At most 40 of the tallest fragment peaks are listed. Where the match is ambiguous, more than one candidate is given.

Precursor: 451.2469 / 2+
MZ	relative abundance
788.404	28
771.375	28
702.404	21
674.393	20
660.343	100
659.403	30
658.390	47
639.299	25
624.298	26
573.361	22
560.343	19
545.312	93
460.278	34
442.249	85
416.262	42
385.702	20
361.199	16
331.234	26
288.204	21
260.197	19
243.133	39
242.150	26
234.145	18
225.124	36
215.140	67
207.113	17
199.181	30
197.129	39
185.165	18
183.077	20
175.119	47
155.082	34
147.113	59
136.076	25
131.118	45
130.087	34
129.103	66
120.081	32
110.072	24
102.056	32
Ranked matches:
1) LQDWALR: 0.99
Modifications: none
Molecular formula: C41H64N12O11
Calculated mass: 900.4818 Da
Backbone bonds with an ion: 5 of 6
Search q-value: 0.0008
From protein: Guanidinoacetate N-methyltransferase (Gamt, O35969)
Protein positions: 99-105
Species: Mus musculus
Neutral mass: 900.479 Da
Matched peaks:
- y5, 660.34
- y4, 545.31
- precursor-18(2+), 442.25
- y1, 175.12
- b2-17, 225.12
- y6, 788.40
- y6-17, 771.38
- b2, 242.15
- y2, 288.20
- y6-18(2+), 385.70

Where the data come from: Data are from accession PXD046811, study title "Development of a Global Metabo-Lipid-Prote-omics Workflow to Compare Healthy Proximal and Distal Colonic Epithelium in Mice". Sample species: Mus musculus. Sample conditions: genotype: wild type; health: healthy. Protein digestion was performed with trypsin. The fragmentation method was HCD, and the measurements were made on Q Exactive HF-X.